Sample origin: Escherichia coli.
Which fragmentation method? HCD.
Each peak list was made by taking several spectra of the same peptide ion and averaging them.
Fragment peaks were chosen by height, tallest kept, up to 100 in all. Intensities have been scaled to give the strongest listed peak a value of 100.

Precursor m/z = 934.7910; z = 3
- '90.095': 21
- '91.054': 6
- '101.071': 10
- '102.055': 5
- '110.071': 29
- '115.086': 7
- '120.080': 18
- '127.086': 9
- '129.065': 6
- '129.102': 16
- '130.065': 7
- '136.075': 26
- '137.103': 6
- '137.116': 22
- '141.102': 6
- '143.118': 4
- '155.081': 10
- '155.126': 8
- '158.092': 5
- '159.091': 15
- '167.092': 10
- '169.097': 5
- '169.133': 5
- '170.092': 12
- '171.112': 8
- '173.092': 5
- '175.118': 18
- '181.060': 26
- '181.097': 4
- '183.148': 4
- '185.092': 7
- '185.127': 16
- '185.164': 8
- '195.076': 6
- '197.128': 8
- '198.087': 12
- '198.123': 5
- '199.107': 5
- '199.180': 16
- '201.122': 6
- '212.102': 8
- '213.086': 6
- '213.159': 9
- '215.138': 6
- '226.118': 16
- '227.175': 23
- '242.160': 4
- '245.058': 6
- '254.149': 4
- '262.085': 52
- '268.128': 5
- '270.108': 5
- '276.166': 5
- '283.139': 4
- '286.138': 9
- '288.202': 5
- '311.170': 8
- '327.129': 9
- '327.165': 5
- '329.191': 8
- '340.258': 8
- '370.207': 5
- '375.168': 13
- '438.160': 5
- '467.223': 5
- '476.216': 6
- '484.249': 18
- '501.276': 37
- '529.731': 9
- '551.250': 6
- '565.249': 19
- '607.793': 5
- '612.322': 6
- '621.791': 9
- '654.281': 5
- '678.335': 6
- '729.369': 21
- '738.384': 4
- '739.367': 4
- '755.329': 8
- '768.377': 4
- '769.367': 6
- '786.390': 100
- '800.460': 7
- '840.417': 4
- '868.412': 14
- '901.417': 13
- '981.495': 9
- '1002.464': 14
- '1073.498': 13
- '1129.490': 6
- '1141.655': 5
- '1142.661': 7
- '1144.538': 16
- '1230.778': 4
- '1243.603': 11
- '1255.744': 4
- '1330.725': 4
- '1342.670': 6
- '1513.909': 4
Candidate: NM[Oxidation]ITGAAQM[Carbamidomethyl]DGAILVVAATDGPMPQTR
How sure: fairly high
Not ruled out: NM[Oxidation]ITGAAQMD[Carbamidomethyl]GAILVVAATDGPMPQTR (very low)
Mods: oxidation on M2 and carbamidomethylation on M9; Monoisotopic mass: 2801.3510 Da; Bonds covered: 14 of 26; Order not fixed by the main ion series: N1-M2, G5-L14, P22-M23, P24-Q25
Identified fragments (top candidate): y1 (175.118), y2 (276.166), y4 (501.276), y6 (729.369), y7 (786.390), y8 (901.417), y9 (1002.464), y10 (1073.498), y11 (1144.538), y12 (1243.603), y13 (1342.670), b2 (262.085), b3 (375.168), b4 (476.216), y1-17 (158.092), y4-17 (484.249), y7-18 (768.377), y7-17 (769.367), b2-64 (198.087), b2-17 (245.058), b3-64 (311.170), b8-64 (739.367), internal DGP (270.108), internal PQT (327.165), Imm-Q (101.071)